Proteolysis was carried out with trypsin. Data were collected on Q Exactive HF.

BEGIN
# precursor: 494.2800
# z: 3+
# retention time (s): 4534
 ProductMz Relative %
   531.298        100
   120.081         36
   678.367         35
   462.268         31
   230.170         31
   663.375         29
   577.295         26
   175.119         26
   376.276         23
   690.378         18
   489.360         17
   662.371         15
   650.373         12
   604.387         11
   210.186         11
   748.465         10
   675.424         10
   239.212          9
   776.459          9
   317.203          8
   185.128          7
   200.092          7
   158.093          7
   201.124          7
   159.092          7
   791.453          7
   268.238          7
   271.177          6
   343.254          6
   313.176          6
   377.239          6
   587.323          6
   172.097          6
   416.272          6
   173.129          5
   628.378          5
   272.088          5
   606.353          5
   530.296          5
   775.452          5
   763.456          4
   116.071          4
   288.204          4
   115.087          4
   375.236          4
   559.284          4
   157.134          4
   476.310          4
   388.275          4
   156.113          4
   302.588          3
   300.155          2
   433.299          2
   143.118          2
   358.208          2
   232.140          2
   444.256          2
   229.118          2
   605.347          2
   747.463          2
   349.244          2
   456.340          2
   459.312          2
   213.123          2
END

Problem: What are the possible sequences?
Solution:
#1 (tmt)-SVDFLLDSSLR | 99%

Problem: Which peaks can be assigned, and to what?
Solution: 120.081 [imm. F]; 158.093 [y1-NH3]; 173.129 [SL-CO internal]; 175.119 [y1]; 201.124 [SL internal]; 229.118 [LD internal]; 230.170 [intact tag]; 271.177 [y2-NH3]; 288.204 [y2]; 317.203 [b1]; 358.208 [y3-NH3]; 375.236 [y3]; 388.275 [a2]; 416.272 [b2]; 444.256 [y4-H2O]; 462.268 [y4]; 531.298 [b3]; 559.284 [y5-H2O]; 577.295 [y5]; 650.373 [a4]; 678.367 [b4]; 690.378 [y6]; 763.456 [a5]; 791.453 [b5]

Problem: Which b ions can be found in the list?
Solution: b1, b2, b3, b4 and b5.

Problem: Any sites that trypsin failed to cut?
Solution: No.

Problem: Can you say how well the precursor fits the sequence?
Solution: Theoretical m/z 494.2785; mass error +3.1 ppm.